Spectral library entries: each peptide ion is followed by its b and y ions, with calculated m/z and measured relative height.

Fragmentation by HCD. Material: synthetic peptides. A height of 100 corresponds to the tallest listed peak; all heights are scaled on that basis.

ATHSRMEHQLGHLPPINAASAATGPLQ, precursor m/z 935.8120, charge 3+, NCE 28
147.076 89 y1
173.092 8 b2
260.160 23 y2
357.213 100 y3
414.235 89 y4
515.282 43 y5
539.746 10 b9(2+)
586.320 15 y6
624.799 6 b11(2+)
684.325 8 b6
693.328 66 b12(2+)
749.870 72 b13(2+)
798.397 30 b14(2+)
813.367 21 b7
886.463 7 y10
903.465 36 b16(2+)
960.487 39 b17(2+)
996.005 31 b18(2+)
1031.524 38 b19(2+)
1075.040 11 b20(2+)
1078.485 10 b9
1110.558 54 b21(2+)
1146.077 61 b22(2+)
1191.569 8 b10
1196.601 24 b23(2+)
1225.111 73 b24(2+)
1248.590 7 b11
1307.695 13 y14
1330.180 16 b26(2+)
1385.649 22 b12
1498.733 91 b13

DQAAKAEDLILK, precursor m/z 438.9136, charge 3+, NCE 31
147.113 83 y1
187.144 3 y3(2+)
243.686 6 y4(2+)
244.093 67 b2
260.197 81 y2
315.130 10 b3
373.281 38 y3
386.167 6 b4
465.287 72 y8(2+)
486.365 32 y4
500.806 58 y9(2+)
536.324 80 y10(2+)
600.353 3 y11(2+)
601.392 33 y5
730.435 31 y6
801.472 100 y7
829.369 4 b8
929.567 14 y8

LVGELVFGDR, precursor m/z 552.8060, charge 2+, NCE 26
175.119 5 y1
213.160 27 b2
270.181 4 b3
347.167 5 y3
399.224 7 b4
494.236 18 y4
496.264 3 y9(2+)
512.308 5 b5
593.304 16 y5
706.388 16 y6
835.431 5 y7
892.452 100 y8
991.521 9 y9

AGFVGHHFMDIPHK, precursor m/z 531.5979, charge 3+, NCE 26
129.066 18 b2
147.113 21 y1
191.116 1 y3(2+)
276.134 41 b3
284.172 7 y2
353.675 4 b7(2+)
375.203 6 b4
381.224 32 y3
427.209 11 b8(2+)
432.224 3 b5
444.226 9 y7(2+)
492.729 5 b9(2+)
494.309 18 y4
512.755 16 y8(2+)
550.243 14 b10(2+)
569.283 3 b6
581.285 18 y9(2+)
606.785 7 b11(2+)
609.336 12 y5
609.795 100 y10(2+)
655.311 11 b12(2+)
659.330 86 y11(2+)
706.342 7 b7
723.840 12 b13(2+)
732.864 38 y12(2+)
740.376 12 y6
761.375 43 y13(2+)
887.444 8 y7
1024.503 6 y8
1212.562 3 b11

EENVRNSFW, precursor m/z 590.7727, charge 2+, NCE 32
205.097 100 y1
259.092 15 b2
352.166 21 y2
371.678 1 b6(2+)
373.135 7 b3
415.194 3 b7(2+)
439.198 1 y3
472.204 2 b4
628.305 9 b5
709.342 40 y5
742.348 8 b6
808.410 14 y6
829.380 44 b7
922.453 52 y7
976.448 65 b8
1051.496 5 y8

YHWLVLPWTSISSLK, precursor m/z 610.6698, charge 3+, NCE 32
147.113 13 y1
260.197 6 y2
301.130 45 b2
347.229 10 y3
368.216 3 y7(2+)
406.726 2 b6(2+)
434.261 29 y4
455.253 3 b7(2+)
487.209 47 b3
509.782 58 y9(2+)
547.345 17 y5
600.293 53 b4
634.377 48 y6
699.361 86 b5
735.425 100 y7
812.445 67 b6
909.498 6 b7
921.504 44 y8
1018.557 50 y9
1095.577 2 b8

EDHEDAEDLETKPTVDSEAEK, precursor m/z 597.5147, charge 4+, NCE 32
147.113 10 y1
245.077 4 b2
276.155 4 y2
347.193 12 y3
382.136 13 b3
389.185 4 y7(2+)
471.160 7 b8(2+)
476.235 9 y4
488.235 23 y9(2+)
511.178 7 b4
552.283 12 y10(2+)
563.267 24 y5
564.272 6 y15(3+)
602.806 14 y11(2+)
626.205 20 b5
667.328 27 y12(2+)
678.294 36 y6
697.242 40 b6
723.870 22 y13(2+)
777.362 5 y7
781.383 19 y14(2+)
826.285 16 b7
878.410 8 y8
941.312 54 b8
975.463 100 y9
1054.396 6 b9
1103.558 4 y10

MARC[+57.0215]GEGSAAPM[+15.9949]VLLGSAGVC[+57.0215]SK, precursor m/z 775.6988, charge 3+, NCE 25
147.113 2 y1
234.145 4 y2
359.186 2 b3
394.175 12 y3
439.724 3 y9(2+)
460.689 5 b9(2+)
493.244 3 y4
496.208 9 b10(2+)
496.266 2 y10(2+)
544.734 3 b11(2+)
550.265 19 y5
618.252 22 b12(2+)
621.302 10 y6
667.786 42 b13(2+)
667.844 89 y13(2+)
703.363 4 y14(2+)
705.281 3 b6
708.334 16 y7
724.328 48 b14(2+)
765.356 100 y8
780.870 18 b15(2+)
809.381 8 b16(2+)
849.334 2 b8
852.897 4 b17(2+)
878.440 53 y9
888.416 3 b18(2+)
916.926 1 b19(2+)
920.371 9 b9
966.460 1 b20(2+)
991.408 77 b10
991.524 18 y10
1090.593 7 y11
1235.497 2 b12
1237.628 2 y12
1334.681 11 y13
1447.649 2 b14

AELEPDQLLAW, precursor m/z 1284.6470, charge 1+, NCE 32
201.087 35 b2
205.097 7 y1
276.134 10 y2
314.171 40 b3
389.218 8 y3
443.214 47 b4
783.352 68 b7
842.441 45 y7
896.436 100 b8
1009.520 29 b9
1080.557 17 b10

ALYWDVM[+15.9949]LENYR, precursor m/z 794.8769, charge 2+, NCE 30
175.119 12 y1
185.128 42 b2
338.182 13 y2
348.192 30 b3
452.225 27 y3
470.731 3 y7(2+)
528.245 1 y8(2+)
534.271 8 b4
581.268 30 y4
621.285 14 y9(2+)
649.298 6 b5
694.352 41 y5
702.816 6 y10(2+)
748.366 3 b6
841.387 53 y6
895.402 3 b7
940.456 46 y7
1055.483 100 y8
1241.562 53 y9
1404.625 16 y10

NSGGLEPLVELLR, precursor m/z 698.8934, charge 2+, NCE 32
175.119 6 y1
202.082 20 b2
259.104 4 b3
288.203 2 y2
316.125 16 b4
401.287 5 y3
420.271 7 y7(2+)
429.209 5 b5
484.792 1 y8(2+)
530.330 8 y4
558.252 3 b6
598.356 1 y11(2+)
629.398 6 y5
655.305 1 b7
742.482 3 y6
768.389 1 b8
839.535 100 y7
867.457 1 b9
968.578 32 y8
1081.662 8 y9
1138.683 10 y10
1195.704 17 y11
1282.737 1 y12

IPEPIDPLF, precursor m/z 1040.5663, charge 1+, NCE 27
211.144 11 b2
279.170 2 y2
340.187 11 b3
376.223 18 y3
437.239 9 b4
491.250 10 y4
550.324 15 b5
665.350 100 b6
701.387 49 y6
762.403 3 b7
830.429 4 y7
875.487 14 b8
927.482 15 y8

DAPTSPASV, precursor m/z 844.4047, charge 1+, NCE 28
118.086 1 y1
187.071 1 b2
205.118 5 y2
276.155 2 y3
284.124 3 b3
373.208 100 y4
385.172 3 b4
460.240 23 y5
472.204 8 b5
561.288 1 y6
569.257 2 b6
658.341 62 y7
727.326 6 b8
729.378 1 y8